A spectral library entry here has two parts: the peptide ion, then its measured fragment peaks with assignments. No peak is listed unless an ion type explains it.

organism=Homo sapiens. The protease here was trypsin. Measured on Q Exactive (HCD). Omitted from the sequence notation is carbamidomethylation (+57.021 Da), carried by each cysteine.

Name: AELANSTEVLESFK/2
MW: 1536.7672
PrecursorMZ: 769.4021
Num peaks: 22
120.082 53 imm(F)
129.104 69 y1-H2O
130.088 17 y1-NH3
173.094 42 a2
201.089 100 b2
294.181 11 y2
299.174 9 int(LAN)
314.174 63 b3
381.217 20 y3
385.207 12 b4
482.228 11 b5-NH3
623.344 28 y5
669.360 11 y12²⁺
722.419 21 y6
760.400 14 precursor-H2O²⁺
851.457 21 y7
952.504 27 y8
1039.551 36 y9
1153.584 48 y10
1207.572 17 y11-NH3
1224.639 38 y11
1337.686 14 y12
Estimated confidence: 0.99